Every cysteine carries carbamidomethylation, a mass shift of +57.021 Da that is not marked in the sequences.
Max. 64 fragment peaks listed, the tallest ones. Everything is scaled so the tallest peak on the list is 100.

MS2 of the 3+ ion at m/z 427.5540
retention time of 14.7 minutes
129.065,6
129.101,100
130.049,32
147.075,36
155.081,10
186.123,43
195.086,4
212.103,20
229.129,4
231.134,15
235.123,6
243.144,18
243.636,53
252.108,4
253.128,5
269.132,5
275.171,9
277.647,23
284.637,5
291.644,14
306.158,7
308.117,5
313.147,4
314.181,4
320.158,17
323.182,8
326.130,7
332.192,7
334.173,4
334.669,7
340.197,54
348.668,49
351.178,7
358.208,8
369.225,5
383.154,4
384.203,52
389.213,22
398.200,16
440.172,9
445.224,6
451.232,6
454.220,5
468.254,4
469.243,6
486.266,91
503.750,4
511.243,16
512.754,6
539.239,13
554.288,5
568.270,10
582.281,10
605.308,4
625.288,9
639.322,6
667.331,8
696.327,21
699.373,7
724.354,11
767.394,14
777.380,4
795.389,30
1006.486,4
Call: AGKGMHGGVPGGKQ
Confidence in the match: 99%
Other candidates: none found
Error: -4.2 ppm
Share of listed intensity explained: 65%
Bond coverage: 13 of 13
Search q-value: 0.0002
Taxon: Homo sapiens
Observed mass: 1279.640 Da
Stretches of unproven order: none
Annotation:
129.065,6 (b2)
129.101,100 (n/a)
130.049,32 (y1-17)
147.075,36 (y1)
155.081,10 (internal PG)
186.123,43 (internal GK)
195.086,4 (internal HG)
212.103,20 (internal PGG)
229.129,4 (n/a)
231.134,15 (n/a)
235.123,6 (y5-17^2+)
243.144,18 (internal GKG)
243.636,53 (y5^2+)
252.108,4 (internal HGG)
253.128,5 (n/a)
269.132,5 (n/a)
275.171,9 (y2)
277.647,23 (n/a)
284.637,5 (n/a)
291.644,14 (b6^2+)
306.158,7 (n/a)
308.117,5 (n/a)
313.147,4 (n/a)
314.181,4 (b4)
320.158,17 (b7^2+)
323.182,8 (n/a)
326.130,7 (internal GMH)
332.192,7 (y3)
334.173,4 (n/a)
334.669,7 (n/a)
340.197,54 (internal PGGK)
348.668,49 (b8^2+)
351.178,7 (internal HGGV)
358.208,8 (n/a)
369.225,5 (n/a)
383.154,4 (n/a)
384.203,52 (n/a)
389.213,22 (y4)
398.200,16 (b9^2+)
440.172,9 (n/a)
445.224,6 (b5)
451.232,6 (n/a)
454.220,5 (internal KGMH)
468.254,4 (n/a)
469.243,6 (y5-17)
486.266,91 (y5)
503.750,4 (b12^2+)
511.243,16 (n/a)
512.754,6 (y11^2+)
539.239,13 (n/a)
554.288,5 (a6)
568.270,10 (n/a)
582.281,10 (b6)
605.308,4 (y13^2+)
625.288,9 (n/a)
639.322,6 (n/a)
667.331,8 (n/a)
696.327,21 (b8)
699.373,7 (y8)
724.354,11 (n/a)
767.394,14 (a9)
777.380,4 (b9-18)
795.389,30 (b9)
1006.486,4 (b12)

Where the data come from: The sample was prepared from Homo sapiens. The sample: material: tear fluid; extract: endogenous peptides (10 kDa filtrate). These peptides were analyzed without prior protease digestion. Instrument: Orbitrap Eclipse; fragmentation: HCD.